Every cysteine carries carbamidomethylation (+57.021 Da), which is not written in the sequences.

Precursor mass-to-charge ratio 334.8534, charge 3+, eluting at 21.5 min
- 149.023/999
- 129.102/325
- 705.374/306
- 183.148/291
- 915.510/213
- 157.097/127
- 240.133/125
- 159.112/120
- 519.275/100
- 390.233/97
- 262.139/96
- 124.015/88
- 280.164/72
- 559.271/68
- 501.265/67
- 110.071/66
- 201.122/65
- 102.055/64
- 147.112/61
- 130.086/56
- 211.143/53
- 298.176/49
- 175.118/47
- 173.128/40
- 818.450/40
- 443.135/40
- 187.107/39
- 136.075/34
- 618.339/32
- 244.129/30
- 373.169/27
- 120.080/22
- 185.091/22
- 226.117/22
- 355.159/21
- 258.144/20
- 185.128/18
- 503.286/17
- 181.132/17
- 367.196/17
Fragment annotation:
147.112: y1 +K
262.139: y2 +D
390.233: y3 +K
519.275: y4 +E
618.339: y5 +V
705.374: y6 +S
818.450: y7 +I
915.510: y8 +P
185.091: b2 +SP
298.176: b3 +I
129.102: y1-H2O
130.086: y1-NH3
244.129: y2-H2O
187.107: y3-NH3++
501.265: y4-H2O
280.164: b3-H2O
367.196: b4-H2O
157.097: a2
355.159: internal EKD-H2O
373.169: internal EKD
102.055: immonium E
Suggested sequence: SPISVEKDK
Confidence in the match: 0.99
PTMs: none; Formula: C43H75N11O16; Theoretical neutral mass: 1001.5393 Da; Error: -1.0 ppm; Intensity explained: 46%; Bond coverage: 8 of 8

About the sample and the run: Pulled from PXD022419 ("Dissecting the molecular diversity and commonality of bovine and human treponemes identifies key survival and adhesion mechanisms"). Recorded for this sample: material: cell pellet. The proteins underwent trypsin digestion. MS/MS acquired on Q Exactive.